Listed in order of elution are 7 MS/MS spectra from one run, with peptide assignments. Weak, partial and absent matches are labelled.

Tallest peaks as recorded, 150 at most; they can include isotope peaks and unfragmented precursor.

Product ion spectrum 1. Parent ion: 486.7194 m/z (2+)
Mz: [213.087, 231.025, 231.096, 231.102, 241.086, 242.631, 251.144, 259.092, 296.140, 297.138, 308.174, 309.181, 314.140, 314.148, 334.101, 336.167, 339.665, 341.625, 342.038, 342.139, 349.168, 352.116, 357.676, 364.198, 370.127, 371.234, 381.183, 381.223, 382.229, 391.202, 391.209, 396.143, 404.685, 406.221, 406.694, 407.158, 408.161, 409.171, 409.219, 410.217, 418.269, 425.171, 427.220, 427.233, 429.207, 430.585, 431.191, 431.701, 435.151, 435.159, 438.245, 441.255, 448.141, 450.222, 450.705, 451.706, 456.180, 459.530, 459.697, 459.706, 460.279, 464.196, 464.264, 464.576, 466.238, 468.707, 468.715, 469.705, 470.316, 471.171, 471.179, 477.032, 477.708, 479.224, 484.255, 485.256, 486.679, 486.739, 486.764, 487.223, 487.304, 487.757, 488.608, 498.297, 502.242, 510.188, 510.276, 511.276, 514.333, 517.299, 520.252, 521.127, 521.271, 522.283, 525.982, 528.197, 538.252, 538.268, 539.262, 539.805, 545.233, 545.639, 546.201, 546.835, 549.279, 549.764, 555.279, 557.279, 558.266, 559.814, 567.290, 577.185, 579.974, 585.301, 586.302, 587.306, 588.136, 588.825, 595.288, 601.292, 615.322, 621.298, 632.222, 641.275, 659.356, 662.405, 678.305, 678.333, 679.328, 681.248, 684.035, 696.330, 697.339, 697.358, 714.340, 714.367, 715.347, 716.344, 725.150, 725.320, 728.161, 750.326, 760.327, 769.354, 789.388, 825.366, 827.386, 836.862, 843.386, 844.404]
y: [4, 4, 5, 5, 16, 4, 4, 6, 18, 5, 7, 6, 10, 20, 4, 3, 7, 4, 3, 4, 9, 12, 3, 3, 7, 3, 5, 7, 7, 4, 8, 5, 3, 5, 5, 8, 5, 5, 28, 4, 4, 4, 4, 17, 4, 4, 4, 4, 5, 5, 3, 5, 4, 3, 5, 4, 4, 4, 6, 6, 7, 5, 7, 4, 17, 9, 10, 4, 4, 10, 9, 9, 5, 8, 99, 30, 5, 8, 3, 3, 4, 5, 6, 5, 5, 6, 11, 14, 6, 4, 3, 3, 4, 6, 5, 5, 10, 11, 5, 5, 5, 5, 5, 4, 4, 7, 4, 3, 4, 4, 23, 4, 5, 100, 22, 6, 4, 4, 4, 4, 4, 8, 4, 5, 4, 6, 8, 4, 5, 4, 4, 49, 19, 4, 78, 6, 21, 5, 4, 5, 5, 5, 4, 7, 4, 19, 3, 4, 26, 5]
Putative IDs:
* EEETGLHTG (near certain, 99%)
Chemical formula: C39H61N11O18
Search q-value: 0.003
Fragment matches: 231.096 [a_2], 241.086 [b_2-H2O], 242.631 [y_5(2+)], 259.092 [b_2], 296.140 [y_3-H2O], 308.174 [internal GLH], 314.148 [y_3], 357.676 [y_7(2+)], 370.127 [b_3-H2O], 409.219 [y_4-H2O], 427.233 [y_4], 466.238 [y_5-H2O], 471.171 [b_4-H2O], 477.708 [precursor-H2O(2+)], 484.255 [y_5], 485.256 [y_5 M+1], 528.197 [b_5-H2O], 546.201 [b_5], 567.290 [y_6-H2O], 585.301 [y_6], 586.302 [y_6 M+1], 587.306 [y_6 M+2], 641.275 [b_6-H2O], 696.330 [y_7-H2O], 697.339 [y_7-H2O M+1], 714.340 [y_7], 715.347 [y_7 M+1], 825.366 [y_8-H2O], 843.386 [y_8]

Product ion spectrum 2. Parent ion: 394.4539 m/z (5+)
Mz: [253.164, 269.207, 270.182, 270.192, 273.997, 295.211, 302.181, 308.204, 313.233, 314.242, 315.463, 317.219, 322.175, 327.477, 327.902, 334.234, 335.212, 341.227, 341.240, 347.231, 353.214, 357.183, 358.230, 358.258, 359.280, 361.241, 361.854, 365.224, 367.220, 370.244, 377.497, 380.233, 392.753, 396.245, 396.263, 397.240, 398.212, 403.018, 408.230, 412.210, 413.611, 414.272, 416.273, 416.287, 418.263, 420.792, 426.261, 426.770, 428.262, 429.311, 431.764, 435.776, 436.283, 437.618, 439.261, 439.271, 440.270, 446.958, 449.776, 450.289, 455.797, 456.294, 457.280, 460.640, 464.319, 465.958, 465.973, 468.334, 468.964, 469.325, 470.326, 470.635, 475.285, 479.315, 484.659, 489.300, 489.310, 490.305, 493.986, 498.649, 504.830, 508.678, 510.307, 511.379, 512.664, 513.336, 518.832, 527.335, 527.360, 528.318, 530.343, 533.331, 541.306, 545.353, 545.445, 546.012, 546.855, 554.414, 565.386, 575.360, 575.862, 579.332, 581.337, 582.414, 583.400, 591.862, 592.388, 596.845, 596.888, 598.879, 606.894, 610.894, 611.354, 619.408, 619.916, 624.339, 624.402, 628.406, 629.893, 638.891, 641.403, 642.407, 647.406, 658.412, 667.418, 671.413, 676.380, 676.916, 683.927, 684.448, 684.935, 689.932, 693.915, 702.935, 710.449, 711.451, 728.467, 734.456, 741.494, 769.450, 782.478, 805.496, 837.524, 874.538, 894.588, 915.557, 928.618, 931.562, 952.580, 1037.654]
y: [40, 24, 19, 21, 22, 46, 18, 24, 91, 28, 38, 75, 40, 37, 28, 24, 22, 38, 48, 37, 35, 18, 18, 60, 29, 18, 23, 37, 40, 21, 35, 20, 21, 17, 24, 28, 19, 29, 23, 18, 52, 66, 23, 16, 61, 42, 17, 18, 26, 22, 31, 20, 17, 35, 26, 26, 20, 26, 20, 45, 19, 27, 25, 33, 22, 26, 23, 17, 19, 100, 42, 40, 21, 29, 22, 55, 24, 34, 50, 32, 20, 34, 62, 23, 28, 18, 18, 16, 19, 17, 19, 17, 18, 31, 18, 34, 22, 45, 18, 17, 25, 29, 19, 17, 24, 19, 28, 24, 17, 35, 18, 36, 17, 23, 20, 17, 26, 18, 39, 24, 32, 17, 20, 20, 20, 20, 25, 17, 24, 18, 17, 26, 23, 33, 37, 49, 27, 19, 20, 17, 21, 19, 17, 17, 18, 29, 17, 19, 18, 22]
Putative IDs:
* RIAKLEKAKAKELATKLG (near certain, 99%)
Chemical formula: C88H162N26O24
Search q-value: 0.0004
Fragment matches: 253.164 [b_2-NH3], 270.192 [b_2], 313.233 [a_3], 317.219 [y_3], 341.227 [b_3], 347.231 [b_6-H2O(2+)], 414.272 [internal LATK], 418.263 [y_4], 455.797 [b_8(2+)], 456.294 [b_12(3+)], 457.280 [y_9-NH3(2+)], 469.325 [b_4], 470.326 [b_4 M+1], 489.300 [y_5], 490.305 [y_5 M+1], 493.986 [b_13(3+)], 546.855 [b_10-NH3(2+)], 554.414 [a_5], 565.386 [b_5-NH3], 582.414 [b_5], 610.894 [b_11-NH3(2+)], 619.408 [b_11(2+)], 683.927 [b_12(2+)], 693.915 [y_13(2+)], 711.451 [b_6], 805.496 [y_15-H2O(2+)]

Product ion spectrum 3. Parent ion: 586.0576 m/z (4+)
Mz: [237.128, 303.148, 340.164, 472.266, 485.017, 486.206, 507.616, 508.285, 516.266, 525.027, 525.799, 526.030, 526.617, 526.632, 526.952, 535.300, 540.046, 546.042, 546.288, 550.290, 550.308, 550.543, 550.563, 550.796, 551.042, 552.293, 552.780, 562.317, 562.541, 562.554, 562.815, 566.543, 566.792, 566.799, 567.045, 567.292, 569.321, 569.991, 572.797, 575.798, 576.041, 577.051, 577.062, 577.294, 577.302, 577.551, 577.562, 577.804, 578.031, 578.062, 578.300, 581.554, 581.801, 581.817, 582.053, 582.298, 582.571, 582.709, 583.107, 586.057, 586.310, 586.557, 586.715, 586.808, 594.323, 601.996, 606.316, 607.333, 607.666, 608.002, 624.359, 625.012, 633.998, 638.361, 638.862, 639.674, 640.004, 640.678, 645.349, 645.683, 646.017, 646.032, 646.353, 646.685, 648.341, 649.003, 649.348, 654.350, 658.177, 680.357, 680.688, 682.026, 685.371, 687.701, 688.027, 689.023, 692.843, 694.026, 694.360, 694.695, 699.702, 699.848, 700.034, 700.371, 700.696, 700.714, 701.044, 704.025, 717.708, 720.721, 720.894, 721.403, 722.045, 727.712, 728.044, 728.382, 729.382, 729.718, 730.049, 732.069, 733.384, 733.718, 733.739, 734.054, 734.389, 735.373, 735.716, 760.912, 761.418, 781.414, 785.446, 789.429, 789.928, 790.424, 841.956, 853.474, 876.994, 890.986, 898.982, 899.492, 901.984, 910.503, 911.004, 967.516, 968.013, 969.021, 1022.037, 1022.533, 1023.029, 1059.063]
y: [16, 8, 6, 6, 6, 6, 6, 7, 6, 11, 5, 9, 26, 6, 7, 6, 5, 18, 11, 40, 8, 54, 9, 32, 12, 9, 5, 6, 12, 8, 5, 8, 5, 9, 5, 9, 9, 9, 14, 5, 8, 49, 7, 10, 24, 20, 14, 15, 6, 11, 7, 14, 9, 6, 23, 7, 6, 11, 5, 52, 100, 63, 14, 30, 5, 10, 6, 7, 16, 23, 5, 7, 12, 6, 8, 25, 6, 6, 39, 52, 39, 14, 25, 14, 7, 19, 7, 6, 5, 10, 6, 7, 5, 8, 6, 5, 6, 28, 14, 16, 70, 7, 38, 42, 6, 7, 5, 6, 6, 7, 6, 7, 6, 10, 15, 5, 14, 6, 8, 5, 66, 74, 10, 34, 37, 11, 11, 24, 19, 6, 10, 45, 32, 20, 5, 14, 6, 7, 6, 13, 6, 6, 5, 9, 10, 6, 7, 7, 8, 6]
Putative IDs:
* [Acetyl]-TTYNNKGPKPERGRFLHFH (near certain, 99%)
Chemical formula: C106H157N33O28
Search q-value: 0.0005
Fragment matches: 303.148 [y_2], 507.616 [y_12(3+)], 525.027 [y_17(4+)], 526.617 [y_13(3+)], 526.952 [y_13(3+) M+1], 535.300 [y_8(2+)], 550.290 [y_18(4+)], 550.543 [y_18(4+) M+1], 550.796 [y_18(4+) M+2], 569.321 [y_14(3+)], 581.554 [precursor-H2O(4+)], 581.801 [precursor-NH3(4+)], 582.053 [precursor-NH3(4+) M+1], 586.057 [precursor(4+)], 586.310 [precursor(4+) M+1], 586.557 [precursor(4+) M+2], 586.808 [precursor(4+) M+3], 607.333 [y_15(3+)], 645.349 [y_16(3+)], 645.683 [y_16(3+) M+1], 646.017 [y_16(3+) M+2], 646.353 [y_16(3+) M+3], 648.341 [y_10(2+)], 680.357 [b_17(3+)], 680.688 [b_17(3+) M+1], 699.702 [y_17(3+)], 700.034 [y_17(3+) M+1], 700.371 [y_17(3+) M+2], 729.382 [b_18(3+)], 729.718 [b_18(3+) M+1], 730.049 [b_18(3+) M+2], 733.384 [y_18(3+)], 733.718 [y_18(3+) M+1], 734.054 [y_18(3+) M+2], 734.389 [y_18(3+) M+3], 760.912 [y_12(2+)], 761.418 [y_12(2+) M+1], 789.429 [y_13(2+)], 789.928 [y_13(2+) M+1], 790.424 [y_13(2+) M+2], 853.474 [y_14(2+)], 901.984 [y_15-NH3(2+)], 910.503 [y_15(2+)], 911.004 [y_15(2+) M+1], 967.516 [y_16(2+)], 968.013 [y_16(2+) M+1]

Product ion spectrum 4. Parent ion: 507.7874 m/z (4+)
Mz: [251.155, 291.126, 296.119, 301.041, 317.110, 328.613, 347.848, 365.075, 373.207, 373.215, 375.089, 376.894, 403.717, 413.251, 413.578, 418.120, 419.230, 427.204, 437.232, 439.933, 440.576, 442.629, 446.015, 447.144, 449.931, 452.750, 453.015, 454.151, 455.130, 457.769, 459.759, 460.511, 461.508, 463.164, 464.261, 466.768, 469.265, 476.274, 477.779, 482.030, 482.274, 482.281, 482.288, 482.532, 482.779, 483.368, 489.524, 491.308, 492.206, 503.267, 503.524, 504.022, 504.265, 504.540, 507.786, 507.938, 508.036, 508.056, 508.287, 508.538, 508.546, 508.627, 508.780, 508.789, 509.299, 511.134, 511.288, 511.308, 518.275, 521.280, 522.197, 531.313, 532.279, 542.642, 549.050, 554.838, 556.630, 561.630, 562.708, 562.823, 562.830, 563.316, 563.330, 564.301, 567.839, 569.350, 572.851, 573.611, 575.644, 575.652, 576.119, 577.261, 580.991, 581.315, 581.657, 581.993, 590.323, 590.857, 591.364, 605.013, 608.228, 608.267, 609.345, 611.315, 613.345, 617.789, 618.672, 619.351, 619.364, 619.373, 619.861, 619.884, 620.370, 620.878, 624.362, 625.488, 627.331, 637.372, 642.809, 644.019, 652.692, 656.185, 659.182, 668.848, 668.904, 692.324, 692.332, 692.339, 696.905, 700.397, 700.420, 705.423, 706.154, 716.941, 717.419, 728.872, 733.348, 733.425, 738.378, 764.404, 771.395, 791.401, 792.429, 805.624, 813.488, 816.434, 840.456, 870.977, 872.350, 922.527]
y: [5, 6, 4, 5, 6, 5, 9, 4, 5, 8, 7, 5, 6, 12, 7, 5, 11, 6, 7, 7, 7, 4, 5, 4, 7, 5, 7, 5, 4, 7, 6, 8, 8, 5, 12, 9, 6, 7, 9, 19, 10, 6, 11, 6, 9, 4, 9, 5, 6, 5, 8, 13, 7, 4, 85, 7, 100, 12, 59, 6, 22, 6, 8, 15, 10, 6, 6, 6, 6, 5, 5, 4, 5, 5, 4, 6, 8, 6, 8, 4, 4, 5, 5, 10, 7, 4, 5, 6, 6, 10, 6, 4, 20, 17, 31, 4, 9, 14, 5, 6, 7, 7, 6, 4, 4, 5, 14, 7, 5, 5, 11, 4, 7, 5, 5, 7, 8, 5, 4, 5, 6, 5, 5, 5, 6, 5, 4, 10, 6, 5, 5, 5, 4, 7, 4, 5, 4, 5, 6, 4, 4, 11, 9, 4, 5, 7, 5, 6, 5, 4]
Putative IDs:
* RKYDEVLHMVRNAKLVG (very likely, 90%)
Chemical formula: C89H150N28O24S
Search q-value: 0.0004
Fragment matches: 347.848 [b_8(3+)], 413.251 [y_11(3+)], 452.750 [b_7(2+)], 503.524 [precursor-NH3(4+)], 507.786 [precursor(4+)], 508.036 [precursor(4+) M+1], 508.287 [precursor(4+) M+2], 508.538 [precursor(4+) M+3], 521.280 [b_8(2+)], 562.823 [y_10(2+)], 580.991 [b_14(3+)], 618.672 [b_15(3+)], 619.364 [y_11(2+)], 627.331 [b_10-H2O(2+)], 668.904 [y_12(2+)], 692.339 [b_5], 733.425 [y_13(2+)], 771.395 [b_12(2+)], 791.401 [b_6], 870.977 [b_14(2+)]

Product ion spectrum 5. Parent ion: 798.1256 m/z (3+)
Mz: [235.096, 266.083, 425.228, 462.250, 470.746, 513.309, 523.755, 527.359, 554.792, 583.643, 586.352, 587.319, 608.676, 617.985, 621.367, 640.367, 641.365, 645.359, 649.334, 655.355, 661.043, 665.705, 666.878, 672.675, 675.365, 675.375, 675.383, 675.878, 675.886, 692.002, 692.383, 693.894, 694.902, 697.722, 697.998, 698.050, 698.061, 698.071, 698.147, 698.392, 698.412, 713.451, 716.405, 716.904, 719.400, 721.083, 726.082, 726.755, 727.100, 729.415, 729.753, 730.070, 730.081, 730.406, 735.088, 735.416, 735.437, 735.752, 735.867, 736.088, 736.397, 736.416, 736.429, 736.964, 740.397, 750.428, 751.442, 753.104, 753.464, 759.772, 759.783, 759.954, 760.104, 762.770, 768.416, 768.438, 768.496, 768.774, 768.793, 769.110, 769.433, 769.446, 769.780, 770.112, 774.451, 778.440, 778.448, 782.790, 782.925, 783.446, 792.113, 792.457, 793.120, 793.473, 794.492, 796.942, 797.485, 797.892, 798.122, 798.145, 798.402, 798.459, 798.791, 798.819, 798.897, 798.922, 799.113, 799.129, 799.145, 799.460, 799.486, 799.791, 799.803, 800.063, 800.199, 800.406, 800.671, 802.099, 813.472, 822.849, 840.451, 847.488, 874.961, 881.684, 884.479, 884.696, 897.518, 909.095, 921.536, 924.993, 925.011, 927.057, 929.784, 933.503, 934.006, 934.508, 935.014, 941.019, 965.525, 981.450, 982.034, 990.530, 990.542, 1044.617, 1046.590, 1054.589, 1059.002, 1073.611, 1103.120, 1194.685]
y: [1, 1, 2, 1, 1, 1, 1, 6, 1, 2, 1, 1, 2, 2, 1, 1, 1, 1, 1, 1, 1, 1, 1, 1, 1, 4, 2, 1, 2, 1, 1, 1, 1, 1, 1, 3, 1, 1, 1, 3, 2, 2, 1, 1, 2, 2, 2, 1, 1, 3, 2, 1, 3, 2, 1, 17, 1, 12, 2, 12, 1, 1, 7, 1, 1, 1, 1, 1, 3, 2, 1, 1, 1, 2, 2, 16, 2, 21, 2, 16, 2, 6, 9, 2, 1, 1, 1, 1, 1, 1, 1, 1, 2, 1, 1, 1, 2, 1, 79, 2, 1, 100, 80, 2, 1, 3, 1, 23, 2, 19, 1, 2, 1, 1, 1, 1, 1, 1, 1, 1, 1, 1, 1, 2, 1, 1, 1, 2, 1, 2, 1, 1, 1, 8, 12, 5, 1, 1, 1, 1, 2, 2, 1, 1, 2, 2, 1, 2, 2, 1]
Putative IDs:
* RTWKGAIFGGFKSKDSVPKLVA (toss-up, 60%)
* something else (toss-up, 40%)
Fragment matches: 513.309 [y_10-H2O(2+)], 527.359 [y_5], 586.352 [y_11(2+)], 675.375 [b_12(2+)], 675.878 [b_12(2+) M+1], 713.451 [y_7], 782.925 [b_14(2+)], 792.113 [precursor-H2O(3+)], 792.457 [precursor-NH3(3+)], 798.122 [precursor(3+)], 798.459 [precursor(3+) M+1], 798.791 [precursor(3+) M+2], 813.472 [b_7], 840.451 [b_15(2+)], 874.961 [b_16-H2O(2+)], 924.993 [b_17-NH3(2+)], 933.503 [b_17(2+)], 934.006 [b_17(2+) M+1], 934.508 [b_17(2+) M+2], 935.014 [b_17(2+) M+3], 982.034 [b_18(2+)]

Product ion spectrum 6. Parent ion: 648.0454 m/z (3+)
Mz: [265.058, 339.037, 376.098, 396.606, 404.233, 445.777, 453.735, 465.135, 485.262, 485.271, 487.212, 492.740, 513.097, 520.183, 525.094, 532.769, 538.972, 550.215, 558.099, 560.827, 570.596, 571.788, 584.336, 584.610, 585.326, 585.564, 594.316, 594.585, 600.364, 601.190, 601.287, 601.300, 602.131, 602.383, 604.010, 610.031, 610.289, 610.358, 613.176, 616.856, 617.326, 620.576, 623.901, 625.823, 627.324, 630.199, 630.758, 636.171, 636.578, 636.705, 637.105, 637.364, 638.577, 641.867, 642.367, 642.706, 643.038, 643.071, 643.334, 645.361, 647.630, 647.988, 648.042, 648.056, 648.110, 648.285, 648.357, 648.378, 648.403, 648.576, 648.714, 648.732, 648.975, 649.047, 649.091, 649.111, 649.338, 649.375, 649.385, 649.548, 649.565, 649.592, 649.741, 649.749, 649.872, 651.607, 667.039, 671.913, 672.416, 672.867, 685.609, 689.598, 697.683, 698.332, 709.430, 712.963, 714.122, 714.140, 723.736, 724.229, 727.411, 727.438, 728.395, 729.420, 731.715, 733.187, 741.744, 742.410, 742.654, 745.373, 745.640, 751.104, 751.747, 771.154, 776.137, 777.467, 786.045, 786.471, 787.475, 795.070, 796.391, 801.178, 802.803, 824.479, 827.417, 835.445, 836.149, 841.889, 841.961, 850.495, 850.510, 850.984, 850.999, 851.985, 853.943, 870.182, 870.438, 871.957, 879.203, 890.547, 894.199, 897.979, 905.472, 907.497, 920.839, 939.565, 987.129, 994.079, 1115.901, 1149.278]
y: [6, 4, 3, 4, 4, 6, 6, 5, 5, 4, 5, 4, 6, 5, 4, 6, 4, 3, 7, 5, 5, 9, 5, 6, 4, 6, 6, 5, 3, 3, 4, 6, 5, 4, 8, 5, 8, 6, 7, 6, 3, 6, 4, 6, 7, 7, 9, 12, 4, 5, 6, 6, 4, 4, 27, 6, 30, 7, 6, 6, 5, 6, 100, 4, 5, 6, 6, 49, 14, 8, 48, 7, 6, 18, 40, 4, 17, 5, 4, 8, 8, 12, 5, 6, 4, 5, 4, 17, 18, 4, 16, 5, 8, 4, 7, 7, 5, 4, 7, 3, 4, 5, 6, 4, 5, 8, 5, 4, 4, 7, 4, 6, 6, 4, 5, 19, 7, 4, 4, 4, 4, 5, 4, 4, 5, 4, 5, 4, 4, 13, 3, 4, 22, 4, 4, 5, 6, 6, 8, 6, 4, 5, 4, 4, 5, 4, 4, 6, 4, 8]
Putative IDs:
* NKELDPVQKLFVDKIR (very likely, 90%)
Chemical formula: C88H148N24O25
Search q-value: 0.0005
Fragment matches: 445.777 [y_7(2+)], 453.735 [b_8-H2O(2+)], 485.262 [b_4], 610.031 [y_15(3+)], 642.367 [precursor-NH3(3+)], 642.706 [precursor-NH3(3+) M+1], 648.042 [precursor(3+)], 671.913 [y_11(2+)], 672.416 [y_11(2+) M+1], 729.420 [y_12(2+)], 777.467 [y_6], 850.495 [y_14(2+)], 850.999 [y_14(2+) M+1], 890.547 [y_7]

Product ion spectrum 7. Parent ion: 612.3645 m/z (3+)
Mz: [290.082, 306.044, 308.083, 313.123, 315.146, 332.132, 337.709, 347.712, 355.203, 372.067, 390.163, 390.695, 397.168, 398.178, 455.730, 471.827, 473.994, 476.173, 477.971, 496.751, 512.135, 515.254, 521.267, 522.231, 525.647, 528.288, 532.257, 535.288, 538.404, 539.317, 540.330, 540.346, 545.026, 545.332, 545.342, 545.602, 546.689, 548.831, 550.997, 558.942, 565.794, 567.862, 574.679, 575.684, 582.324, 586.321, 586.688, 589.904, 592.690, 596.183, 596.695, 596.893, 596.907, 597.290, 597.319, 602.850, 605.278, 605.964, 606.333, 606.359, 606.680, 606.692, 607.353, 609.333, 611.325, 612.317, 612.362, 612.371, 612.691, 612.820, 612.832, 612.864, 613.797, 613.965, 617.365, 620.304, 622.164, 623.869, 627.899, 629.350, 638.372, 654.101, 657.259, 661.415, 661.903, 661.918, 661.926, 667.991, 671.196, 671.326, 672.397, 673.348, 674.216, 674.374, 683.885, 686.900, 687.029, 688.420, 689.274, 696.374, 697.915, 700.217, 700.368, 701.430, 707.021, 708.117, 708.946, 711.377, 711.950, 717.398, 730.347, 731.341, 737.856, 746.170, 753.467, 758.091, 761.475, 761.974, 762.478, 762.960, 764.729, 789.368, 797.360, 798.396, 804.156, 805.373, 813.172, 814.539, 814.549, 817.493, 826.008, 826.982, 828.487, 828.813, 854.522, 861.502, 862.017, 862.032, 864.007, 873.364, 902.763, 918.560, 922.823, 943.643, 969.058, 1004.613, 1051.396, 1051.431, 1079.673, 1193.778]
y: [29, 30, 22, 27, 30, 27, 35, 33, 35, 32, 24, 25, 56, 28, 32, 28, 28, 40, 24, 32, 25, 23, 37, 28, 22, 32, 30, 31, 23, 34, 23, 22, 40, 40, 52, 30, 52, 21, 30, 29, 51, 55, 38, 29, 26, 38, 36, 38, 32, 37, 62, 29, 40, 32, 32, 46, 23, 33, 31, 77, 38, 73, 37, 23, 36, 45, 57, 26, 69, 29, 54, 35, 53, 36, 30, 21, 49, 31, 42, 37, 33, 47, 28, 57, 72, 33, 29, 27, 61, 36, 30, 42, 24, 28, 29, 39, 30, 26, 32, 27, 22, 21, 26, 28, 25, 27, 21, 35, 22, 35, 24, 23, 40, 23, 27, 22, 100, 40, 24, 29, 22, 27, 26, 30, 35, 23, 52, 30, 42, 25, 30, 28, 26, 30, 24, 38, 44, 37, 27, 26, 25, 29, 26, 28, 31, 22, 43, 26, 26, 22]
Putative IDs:
* [Acetyl]-AAETVELHKLKLAELK (very likely, 90%)
Chemical formula: C83H143N21O25
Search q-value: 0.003
Fragment matches: 397.168 [b_4-H2O], 471.827 [y_8(2+)], 540.346 [y_9(2+)], 550.997 [y_14(3+)], 574.679 [y_15(3+)], 596.893 [y_10(2+)], 606.359 [precursor-H2O(3+)], 606.680 [precursor-NH3(3+)], 606.692 [precursor-H2O(3+) M+1], 612.362 [precursor(3+)], 661.415 [y_11(2+)], 661.918 [y_11(2+) M+1], 761.475 [y_13(2+)], 761.974 [y_13(2+) M+1], 762.478 [y_13(2+) M+2], 814.539 [y_7], 817.493 [y_14-NH3(2+)], 826.008 [y_14(2+)], 861.502 [y_15(2+)], 1079.673 [y_9]

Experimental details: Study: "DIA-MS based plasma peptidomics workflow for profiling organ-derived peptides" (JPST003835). Taxon: Mus musculus. The experiment did not involve protease digestion of the sample. Data were collected on timsTOF HT.